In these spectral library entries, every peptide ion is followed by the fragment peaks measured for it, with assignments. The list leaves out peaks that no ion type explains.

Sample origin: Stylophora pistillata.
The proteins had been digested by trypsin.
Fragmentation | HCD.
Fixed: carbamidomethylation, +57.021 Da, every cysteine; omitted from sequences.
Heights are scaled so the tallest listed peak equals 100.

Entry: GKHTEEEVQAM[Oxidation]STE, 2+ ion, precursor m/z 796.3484
148.061=48 = y1
189.087=39 = int(ST)
219.080=28 = int(AM[Oxidation])
231.098=23 = y2-H2O
235.075=25 = int(M[Oxidation]S)
249.108=66 = y2
318.132=29 = y3-H2O
336.142=28 = y3
483.176=27 = y4
519.746=27 = b9²⁺
546.258=19 = b10-H2O²⁺
546.757=21 = b10-NH3²⁺
553.273=19 = b5
554.212=21 = y5
555.266=91 = b10²⁺
619.778=21 = b11-H2O²⁺
628.783=64 = b11²⁺
663.295=29 = b12-H2O²⁺
672.299=22 = b12²⁺
713.819=19 = b13-H2O²⁺
764.346=20 = parent-CH4SO²⁺
787.352=21 = parent-H2O²⁺
793.349=18 = b7-H2O
811.360=43 = b7
892.415=34 = b8-H2O
910.428=86 = b8
1020.474=22 = b9-H2O
1038.486=100 = b9
1091.513=20 = b10-H2O
1109.526=88 = b10
1192.554=29 = b11-CH4SO
1256.560=58 = b11
Estimated probability: 0.99

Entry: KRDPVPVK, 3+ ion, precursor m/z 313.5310
129.102=48 = y1-H2O
130.086=24 = y1-NH3
134.592=8 = b2-NH3²⁺
147.113=50 = y1
169.134=65 = int(PV-CO)
172.119=9 = y3²⁺
192.106=59 = b3-NH3²⁺
197.129=38 = int(PV)
200.619=56 = b3²⁺
240.632=8 = b4-NH3²⁺
246.181=17 = y2
249.145=9 = b4²⁺
268.178=13 = b2-NH3
270.181=9 = y5²⁺
298.679=8 = b5²⁺
343.234=100 = y3
383.203=21 = b3-NH3
400.232=21 = b3
480.258=14 = b4-NH3
539.356=11 = y5
Estimated probability: 0.99